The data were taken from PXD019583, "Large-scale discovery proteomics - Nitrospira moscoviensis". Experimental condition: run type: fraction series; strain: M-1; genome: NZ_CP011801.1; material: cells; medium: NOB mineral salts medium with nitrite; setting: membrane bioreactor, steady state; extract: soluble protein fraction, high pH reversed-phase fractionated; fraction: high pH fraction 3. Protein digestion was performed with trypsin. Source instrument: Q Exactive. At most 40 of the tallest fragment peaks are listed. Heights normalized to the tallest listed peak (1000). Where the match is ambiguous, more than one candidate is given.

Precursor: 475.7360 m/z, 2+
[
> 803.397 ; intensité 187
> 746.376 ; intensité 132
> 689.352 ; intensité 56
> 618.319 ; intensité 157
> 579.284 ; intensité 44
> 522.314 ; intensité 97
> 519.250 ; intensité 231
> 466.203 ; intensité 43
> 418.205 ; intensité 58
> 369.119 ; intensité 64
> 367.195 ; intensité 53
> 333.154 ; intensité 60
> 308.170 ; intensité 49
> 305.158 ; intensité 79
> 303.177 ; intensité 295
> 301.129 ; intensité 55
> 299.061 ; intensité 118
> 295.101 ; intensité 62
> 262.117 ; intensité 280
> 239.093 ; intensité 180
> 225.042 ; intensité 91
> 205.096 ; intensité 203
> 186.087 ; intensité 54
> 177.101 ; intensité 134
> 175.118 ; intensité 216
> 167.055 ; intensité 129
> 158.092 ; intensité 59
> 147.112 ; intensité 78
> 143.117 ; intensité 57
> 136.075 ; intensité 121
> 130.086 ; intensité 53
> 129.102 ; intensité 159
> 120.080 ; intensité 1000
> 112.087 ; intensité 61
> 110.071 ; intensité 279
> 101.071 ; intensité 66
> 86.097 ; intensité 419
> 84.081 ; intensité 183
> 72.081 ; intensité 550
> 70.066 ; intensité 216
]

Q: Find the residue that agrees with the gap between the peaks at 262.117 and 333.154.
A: Observed 71.037, residue mass 71.037, matched to alanine (A).

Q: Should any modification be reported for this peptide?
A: Modifications to report: none.

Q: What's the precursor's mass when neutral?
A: 949.457 Da [(m/z − 1.00728) × 2].

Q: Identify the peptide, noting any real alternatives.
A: FGGAVTDAGR
Est. probability: 0.99

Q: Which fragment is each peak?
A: 120.08 imm(F), 72.08 imm(V), 303.18 y3, 262.12 b3, 519.25 y5, 175.12 y1, 205.10 b2, 803.40 y9, 618.32 y6, 177.10 a2, 746.38 y8, 305.16 a4, 112.09 imm(R-NH3), 333.15 b4, 158.09 y1-NH3, 418.21 y4, 689.35 y7, 186.09 internal-GGA